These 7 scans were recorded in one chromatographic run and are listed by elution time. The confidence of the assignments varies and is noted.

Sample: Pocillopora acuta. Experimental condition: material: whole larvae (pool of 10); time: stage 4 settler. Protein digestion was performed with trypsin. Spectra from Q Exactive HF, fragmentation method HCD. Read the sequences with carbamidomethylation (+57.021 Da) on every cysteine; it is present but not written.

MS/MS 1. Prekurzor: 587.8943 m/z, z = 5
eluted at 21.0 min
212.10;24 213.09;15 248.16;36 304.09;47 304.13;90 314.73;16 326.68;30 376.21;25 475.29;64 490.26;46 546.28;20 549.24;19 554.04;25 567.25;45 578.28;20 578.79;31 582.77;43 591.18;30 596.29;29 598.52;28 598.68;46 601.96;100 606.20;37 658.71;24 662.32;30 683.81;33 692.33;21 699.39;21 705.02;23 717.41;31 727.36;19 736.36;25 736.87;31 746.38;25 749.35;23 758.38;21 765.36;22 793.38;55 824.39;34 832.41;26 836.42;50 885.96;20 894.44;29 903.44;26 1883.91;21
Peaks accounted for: 248.16 (y2 +TK), 376.21 (y3 +Q), 475.29 (y4 +V), 717.41 (y6 +EI), 836.42 (y15(2+)), 885.96 (y16(2+) +V), 212.10 (b4(2+)), 567.25 (b6 +GS), 824.39 (b9 +ISG), 582.77 (b12(2+) +PNE), 549.24 (b6-18), 662.32 (b7-18), 749.35 (b8-18), 903.44 (b10-18)
Candidate: IDGHGSISGPNEVTVHKEDGSTEIVQTK isolated at M+1
Match probability: 90%
Elemental formula: C123H200N36O47
Calculated mass: 2933.4367 Da
Explained intensity: 32%
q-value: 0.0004
From protein: Dihydrolipoyl dehydrogenase (pdam_00005065, A0A3M6T6I4)
Position in protein: 151-178

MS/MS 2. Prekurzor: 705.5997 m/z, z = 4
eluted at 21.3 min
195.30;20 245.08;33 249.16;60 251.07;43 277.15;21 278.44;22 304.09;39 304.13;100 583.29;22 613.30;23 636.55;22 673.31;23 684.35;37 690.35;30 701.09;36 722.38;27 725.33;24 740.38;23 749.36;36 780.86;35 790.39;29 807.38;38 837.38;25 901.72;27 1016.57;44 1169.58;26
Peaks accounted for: 1016.57 (y11), 277.15 (b2 +LY), 684.35 (b6), 1169.58 (b11), 837.38 (b16(2+)), 249.16 (a2), 701.09 (precursor-17(4+))
Candidate: LYAAHQAGDKNAGFDNESGGAAIKDAVK isolated at M+1
Match probability: 50%
Not ruled out: LYAAHQAGDKN(deam)AGFDNESGGAAIKDAVK, probability 5%; another sequence or form, probability 45%
Deamidation and a 13C precursor both add about 1 Da.

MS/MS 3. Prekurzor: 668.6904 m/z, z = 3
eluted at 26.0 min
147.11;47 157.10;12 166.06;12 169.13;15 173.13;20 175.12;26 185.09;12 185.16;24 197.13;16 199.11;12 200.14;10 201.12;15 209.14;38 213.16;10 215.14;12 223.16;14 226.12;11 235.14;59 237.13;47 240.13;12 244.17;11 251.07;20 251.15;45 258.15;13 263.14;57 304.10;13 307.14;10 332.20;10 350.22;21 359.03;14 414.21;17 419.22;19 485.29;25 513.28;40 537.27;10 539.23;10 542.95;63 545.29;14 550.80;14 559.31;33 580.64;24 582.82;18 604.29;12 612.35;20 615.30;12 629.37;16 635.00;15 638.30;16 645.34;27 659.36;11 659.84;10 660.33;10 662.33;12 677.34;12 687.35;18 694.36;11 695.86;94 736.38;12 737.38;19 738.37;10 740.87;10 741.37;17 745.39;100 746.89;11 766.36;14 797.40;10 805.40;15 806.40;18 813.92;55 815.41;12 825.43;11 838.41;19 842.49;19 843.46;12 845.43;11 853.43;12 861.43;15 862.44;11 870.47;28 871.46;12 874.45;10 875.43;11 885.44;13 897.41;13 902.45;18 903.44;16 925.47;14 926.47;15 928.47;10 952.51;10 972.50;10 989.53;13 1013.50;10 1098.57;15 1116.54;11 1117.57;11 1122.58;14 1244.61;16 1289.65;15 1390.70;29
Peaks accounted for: 147.11 (y1 +K), 332.20 (y3 +GQ), 419.22 (y4 +S), 629.37 (y6 +PI), 842.49 (y8 +GR), 559.31 (y10(2+) +QF), 1289.65 (y12 +GD), 645.34 (y12(2+)), 1390.70 (y13 +T), 695.86 (y13(2+)), 745.39 (y14(2+) +V), 813.92 (y15(2+) +H), 542.95 (y15(3+)), 870.47 (y16(2+) +L), 580.64 (y16(3+)), 635.00 (y17(3+) +Y), 263.14 (b2 +VY), 513.28 (b4 +LH), 612.35 (b5 +V), 885.44 (b8 +TGD), 1013.50 (b9 +Q), 687.35 (b12(2+) +FGR), 928.47 (b17(2+)), 258.15 (y2-17), 550.80 (y10-17(2+)), 736.38 (y14-18(2+)), 805.40 (y15-17(2+)), 235.14 (a2), 485.29 (a4), 350.22 (int. LHV), 414.21 (int. YLH)
Candidate: VYLHVTGDQFGRPISGQK isolated at M+2
Match probability: 99%
Elemental formula: C90H140N26O26
Calculated mass: 2001.0432 Da
Explained intensity: 48%
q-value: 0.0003

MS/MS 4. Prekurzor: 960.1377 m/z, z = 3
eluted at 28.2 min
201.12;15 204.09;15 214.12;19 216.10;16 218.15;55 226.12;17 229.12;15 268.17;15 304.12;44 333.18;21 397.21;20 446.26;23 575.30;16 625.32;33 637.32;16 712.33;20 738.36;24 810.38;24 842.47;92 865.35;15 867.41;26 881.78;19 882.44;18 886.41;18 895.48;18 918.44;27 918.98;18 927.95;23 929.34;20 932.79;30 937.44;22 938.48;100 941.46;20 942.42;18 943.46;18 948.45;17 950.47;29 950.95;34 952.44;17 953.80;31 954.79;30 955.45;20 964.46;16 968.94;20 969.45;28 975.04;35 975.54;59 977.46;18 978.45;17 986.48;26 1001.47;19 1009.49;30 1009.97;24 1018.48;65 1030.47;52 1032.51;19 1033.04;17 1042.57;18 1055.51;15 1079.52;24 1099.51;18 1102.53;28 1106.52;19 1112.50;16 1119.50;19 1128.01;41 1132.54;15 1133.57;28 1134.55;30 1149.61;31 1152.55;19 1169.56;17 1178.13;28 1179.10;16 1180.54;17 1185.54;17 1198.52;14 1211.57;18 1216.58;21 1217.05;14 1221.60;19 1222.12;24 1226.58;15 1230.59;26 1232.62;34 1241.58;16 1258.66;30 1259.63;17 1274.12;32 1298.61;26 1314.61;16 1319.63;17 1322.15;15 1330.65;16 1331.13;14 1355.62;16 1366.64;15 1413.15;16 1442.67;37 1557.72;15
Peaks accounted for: 218.15 (y2 +AK), 333.18 (y3 +D), 446.26 (y4 +L), 575.30 (y5 +E), 842.47 (y8 +PAV), 1042.57 (y10 +TV), 1258.66 (y12 +TD), 975.04 (y18(2+)), 1149.61 (y21(2+) +PHD), 1178.13 (y22(2+) +G), 1322.15 (y25(2+) +SNS), 881.78 (y25(3+)), 929.34 (b9), 1198.52 (b11 +LR), 712.33 (b13(2+) +PQ), 810.38 (b15(2+) +PV), 968.94 (b18(2+) +TDT), 1018.48 (b19(2+) +V), 1102.53 (b21(2+) +PA), 1216.58 (b23(2+) +VE), 1330.65 (b25(2+) +LD), 201.12 (y2-17), 865.35 (b9-64), 1009.97 (b19-17(2+)), 938.48 (precursor-64(3+)), 953.80 (precursor-18(3+)), 268.17 (int. VPA), 397.21 (int. PAVE), 625.32 (int. PAVELD), 969.45 (b18(2+) M+1), 975.54 (y18(2+) M+1)
Candidate: SM(ox)SNSGPHDLRPQPVTDTVPAVELDAK isolated at M+1
Match probability: 99%
Elemental formula: C121H197N35O44S
Calculated mass: 2876.3974 Da
Explained intensity: 39%
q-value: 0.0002

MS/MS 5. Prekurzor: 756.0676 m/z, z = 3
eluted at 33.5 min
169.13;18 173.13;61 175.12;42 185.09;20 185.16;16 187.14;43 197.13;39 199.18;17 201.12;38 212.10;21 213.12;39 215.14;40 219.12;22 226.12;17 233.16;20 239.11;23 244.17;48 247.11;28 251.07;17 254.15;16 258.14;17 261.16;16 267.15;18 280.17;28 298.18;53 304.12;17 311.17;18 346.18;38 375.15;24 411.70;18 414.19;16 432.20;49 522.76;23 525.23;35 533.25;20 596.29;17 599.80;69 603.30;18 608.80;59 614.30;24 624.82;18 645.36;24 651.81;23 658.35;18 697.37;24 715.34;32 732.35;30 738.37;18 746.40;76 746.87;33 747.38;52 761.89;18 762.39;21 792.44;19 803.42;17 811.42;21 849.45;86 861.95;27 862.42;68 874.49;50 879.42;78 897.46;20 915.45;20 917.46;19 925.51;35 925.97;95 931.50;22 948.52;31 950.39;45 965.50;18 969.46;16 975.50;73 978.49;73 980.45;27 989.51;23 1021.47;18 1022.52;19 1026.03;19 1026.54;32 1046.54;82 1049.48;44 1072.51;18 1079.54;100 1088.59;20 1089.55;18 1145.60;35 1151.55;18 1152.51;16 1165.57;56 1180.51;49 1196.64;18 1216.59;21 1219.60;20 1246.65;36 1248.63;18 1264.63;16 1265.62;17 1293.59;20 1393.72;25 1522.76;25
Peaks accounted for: 175.12 (y1 +R), 746.40 (y6), 874.49 (y7 +K), 989.51 (y8 +D), 1046.54 (y9 +G), 1145.60 (y10 +V), 1246.65 (y11 +T), 1393.72 (y12 +F), 697.37 (y12(2+)), 1522.76 (y13 +E), 761.89 (y13(2+)), 811.42 (y14(2+) +V), 861.95 (y15(2+) +T), 897.46 (y16(2+) +A), 925.97 (y17(2+) +G), 975.50 (y18(2+) +V), 1026.03 (y19(2+) +T), 215.14 (b2 +LT), 533.25 (y4-17), 917.46 (y17-17(2+)), 197.13 (b2-18), 298.18 (b3-18), 849.45 (b17-18(2+)), 187.14 (a2), 258.14 (int. TVG), 311.17 (int. PVN), 762.39 (y13(2+) M+1)
Candidate: LTTVGATVEFTVGDKPVNNFR isolated at M+1
Match probability: 99%
Elemental formula: C101H161N27O32
Calculated mass: 2264.1801 Da
Explained intensity: 33%
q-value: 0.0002
From protein: GMP phosphodiesterase delta subunit domain-containing protein (pdam_00000323, A0A3M6UK37)
Position in protein: 123-143

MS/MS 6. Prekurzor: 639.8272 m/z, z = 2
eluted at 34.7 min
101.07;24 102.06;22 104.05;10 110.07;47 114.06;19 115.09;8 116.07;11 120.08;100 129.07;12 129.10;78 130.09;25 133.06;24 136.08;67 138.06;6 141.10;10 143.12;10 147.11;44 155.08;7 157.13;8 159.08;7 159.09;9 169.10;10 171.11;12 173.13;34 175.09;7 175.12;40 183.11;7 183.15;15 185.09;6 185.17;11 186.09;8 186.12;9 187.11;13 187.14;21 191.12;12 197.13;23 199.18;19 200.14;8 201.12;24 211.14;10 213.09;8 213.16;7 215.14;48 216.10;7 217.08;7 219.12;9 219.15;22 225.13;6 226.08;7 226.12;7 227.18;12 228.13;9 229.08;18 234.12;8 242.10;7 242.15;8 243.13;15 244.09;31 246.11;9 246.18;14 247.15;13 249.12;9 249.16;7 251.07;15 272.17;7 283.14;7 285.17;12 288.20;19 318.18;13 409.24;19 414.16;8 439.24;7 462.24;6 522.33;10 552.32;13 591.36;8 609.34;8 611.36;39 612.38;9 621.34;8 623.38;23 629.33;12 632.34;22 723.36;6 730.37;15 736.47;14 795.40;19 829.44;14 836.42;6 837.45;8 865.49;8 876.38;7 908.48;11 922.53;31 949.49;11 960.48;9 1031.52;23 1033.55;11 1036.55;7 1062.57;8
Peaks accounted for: 175.12 (y1 +R), 288.20 (y2 +L), 629.33 (y5 +PED), 730.37 (y6 +T), 829.44 (y7 +V), 960.48 (y8 +M), 1031.52 (y9 +A), 247.15 (b2 +FV), 318.18 (b3 +A), 219.15 (a2), 102.06 (immonium E), 104.05 (immonium M), 120.08 (immonium F)
Candidate: FVAMVTPEDLR isolated at M+1
Match probability: 85%
Not ruled out: another sequence or form, probability 15%
Elemental formula: C57H92N14O17S
Calculated mass: 1276.6486 Da
Explained intensity: 19%
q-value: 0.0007

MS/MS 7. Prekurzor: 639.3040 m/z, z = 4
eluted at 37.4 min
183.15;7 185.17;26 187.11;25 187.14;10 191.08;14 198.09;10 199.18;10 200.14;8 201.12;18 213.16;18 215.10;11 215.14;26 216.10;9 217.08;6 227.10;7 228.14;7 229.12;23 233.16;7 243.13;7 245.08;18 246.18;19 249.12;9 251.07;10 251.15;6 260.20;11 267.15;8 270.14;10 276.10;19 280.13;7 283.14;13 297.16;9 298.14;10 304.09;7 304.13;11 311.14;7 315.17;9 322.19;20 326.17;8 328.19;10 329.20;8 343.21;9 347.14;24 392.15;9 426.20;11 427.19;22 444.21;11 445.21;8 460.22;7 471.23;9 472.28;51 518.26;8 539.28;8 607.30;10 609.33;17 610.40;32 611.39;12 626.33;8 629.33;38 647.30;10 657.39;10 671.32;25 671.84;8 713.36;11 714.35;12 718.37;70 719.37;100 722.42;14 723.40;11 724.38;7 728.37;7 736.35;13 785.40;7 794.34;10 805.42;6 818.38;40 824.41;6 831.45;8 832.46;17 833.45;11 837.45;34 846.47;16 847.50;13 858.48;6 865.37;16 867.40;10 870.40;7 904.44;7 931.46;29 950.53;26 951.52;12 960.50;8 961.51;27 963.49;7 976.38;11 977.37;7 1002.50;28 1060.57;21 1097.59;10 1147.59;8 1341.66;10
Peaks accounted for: 246.18 (y2 +VK), 472.28 (y4 +PE), 609.33 (y5 +H), 722.42 (y6 +L), 837.45 (y7 +D), 950.53 (y8 +L), 1097.59 (y9 +F), 1341.66 (y11 +DE), 607.30 (b5), 736.35 (b6 +E), 865.37 (b7 +E), 719.37 (y12-17(2+)), 191.08 (a2), 326.17 (int. PEV), 392.15 (int. DEF), 518.26 (int. KPYE)
Candidate: SMKPYEEM(ox)SIDEFLDLHPEVK isolated at M+1
Match probability: 99%
Elemental formula: C113H173N25O38S2
Calculated mass: 2552.1815 Da
Explained intensity: 24%
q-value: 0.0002
From protein: ATP synthase subunit d, mitochondrial (PMEA_00025873, A0AAU9W1Z4)
Position in protein: 124-144